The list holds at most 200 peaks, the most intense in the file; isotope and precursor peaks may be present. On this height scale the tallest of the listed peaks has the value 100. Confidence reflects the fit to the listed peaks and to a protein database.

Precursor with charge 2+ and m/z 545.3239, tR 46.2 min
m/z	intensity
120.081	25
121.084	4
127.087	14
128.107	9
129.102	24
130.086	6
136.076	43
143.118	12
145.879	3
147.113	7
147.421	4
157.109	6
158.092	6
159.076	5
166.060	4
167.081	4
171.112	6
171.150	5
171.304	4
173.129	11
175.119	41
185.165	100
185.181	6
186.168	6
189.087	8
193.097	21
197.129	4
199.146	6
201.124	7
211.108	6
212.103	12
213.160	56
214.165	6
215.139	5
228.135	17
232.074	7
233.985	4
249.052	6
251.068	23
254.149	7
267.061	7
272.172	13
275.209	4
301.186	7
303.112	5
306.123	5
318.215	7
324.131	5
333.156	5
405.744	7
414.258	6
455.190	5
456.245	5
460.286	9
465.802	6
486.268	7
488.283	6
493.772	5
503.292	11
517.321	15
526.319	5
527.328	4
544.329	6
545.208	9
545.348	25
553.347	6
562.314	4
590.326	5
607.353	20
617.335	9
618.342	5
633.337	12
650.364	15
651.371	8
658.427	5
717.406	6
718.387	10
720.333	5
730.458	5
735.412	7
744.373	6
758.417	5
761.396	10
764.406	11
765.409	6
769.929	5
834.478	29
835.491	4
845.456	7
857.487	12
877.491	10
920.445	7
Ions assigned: y1 = 147.113 | y2 = 318.215 | y4 = 503.292 | y5 = 650.364 | y7 = 877.491 | b2 = 213.160 | y1-H2O = 129.102 | y1-NH3 = 130.086 | y2-NH3 = 301.186 | y4-NH3 = 486.268 | y5-NH3 = 633.337 | y6-NH3 = 761.396 | a2 = 185.165 | int. QFG = 333.156 | imm(F) = 120.081 | imm(F) isotope = 121.084 | a2 isotope = 186.168 | b2 isotope = 214.165 | y5 isotope = 651.371
Rank 1: VIVQFGQK(+43.01)K [highly likely]
PTMs: carbamylation on K8
Chemical formula: C50H84N14O13
Calculated monoisotopic mass: 1088.6342 Da
Precursor error: -0.9 ppm
Explained intensity: 34%
Bonds covered: 5 of 8
Protein: Replication restart protein PriA (priA, A0A918PXZ6)
Residues: 42-50

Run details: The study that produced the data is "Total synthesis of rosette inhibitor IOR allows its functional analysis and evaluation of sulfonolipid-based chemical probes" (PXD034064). The digesting enzyme was trypsin.